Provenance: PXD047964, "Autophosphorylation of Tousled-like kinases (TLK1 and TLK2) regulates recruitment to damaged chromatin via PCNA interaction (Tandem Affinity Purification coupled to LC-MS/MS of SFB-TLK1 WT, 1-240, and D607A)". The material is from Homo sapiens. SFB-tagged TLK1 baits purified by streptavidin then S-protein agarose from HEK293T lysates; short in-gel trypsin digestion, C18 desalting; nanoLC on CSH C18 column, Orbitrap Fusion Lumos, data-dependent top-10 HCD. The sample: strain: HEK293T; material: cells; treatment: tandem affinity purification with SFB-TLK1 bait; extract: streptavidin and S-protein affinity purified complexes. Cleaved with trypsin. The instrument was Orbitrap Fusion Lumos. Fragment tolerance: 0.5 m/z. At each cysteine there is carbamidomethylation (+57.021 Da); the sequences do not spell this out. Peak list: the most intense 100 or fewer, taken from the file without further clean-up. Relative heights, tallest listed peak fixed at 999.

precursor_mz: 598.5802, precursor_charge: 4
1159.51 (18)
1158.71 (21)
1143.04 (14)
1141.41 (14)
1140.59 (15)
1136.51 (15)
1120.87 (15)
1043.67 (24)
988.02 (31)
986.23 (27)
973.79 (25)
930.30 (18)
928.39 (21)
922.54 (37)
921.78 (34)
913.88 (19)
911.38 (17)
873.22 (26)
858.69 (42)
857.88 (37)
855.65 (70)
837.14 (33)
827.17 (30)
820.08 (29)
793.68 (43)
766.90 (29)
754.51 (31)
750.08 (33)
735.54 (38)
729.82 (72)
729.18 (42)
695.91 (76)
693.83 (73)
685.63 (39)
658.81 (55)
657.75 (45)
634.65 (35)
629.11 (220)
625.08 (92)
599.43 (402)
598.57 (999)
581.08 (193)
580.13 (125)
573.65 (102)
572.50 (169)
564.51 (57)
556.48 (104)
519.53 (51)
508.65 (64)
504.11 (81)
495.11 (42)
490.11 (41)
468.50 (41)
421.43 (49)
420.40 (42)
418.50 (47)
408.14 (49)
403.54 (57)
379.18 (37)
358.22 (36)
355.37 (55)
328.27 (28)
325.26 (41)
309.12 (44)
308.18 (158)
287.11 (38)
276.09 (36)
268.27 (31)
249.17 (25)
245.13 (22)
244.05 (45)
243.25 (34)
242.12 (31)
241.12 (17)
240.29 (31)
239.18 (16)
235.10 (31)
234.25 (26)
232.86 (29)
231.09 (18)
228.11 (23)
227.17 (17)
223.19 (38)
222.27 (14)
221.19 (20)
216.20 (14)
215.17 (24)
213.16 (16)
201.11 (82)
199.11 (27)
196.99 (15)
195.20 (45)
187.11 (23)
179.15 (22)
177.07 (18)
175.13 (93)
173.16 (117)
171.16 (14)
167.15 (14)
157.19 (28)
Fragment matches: y1+ +R = 175.13, y10++ = 629.11, y11++ +E = 693.83, y12++ +A = 729.18, y13++ +E = 793.68, y14++ +E = 857.88, y16++ +KK = 986.23, b2+ +LG = 171.16, b3+ +H = 308.18, b4+ +L = 421.43, b8++ = 468.50, b9++ +A = 504.11, b11++ +EI = 625.08, b17++ = 988.02, y9++ or y14+++ = 572.50
Peptide: LGHLKKEEAEIQAELERLER
Confidence in the match: 0.99
Other candidates: none
Mods: none | Formula: C103H175N31O34 | Theoretical neutral mass: 2390.2918 Da | Backbone bonds with an ion: 11 of 19 | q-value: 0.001 | Neutral mass: 2390.292 Da | Residues the ladder does not order: L1-G2, Q12-R17, L18-E19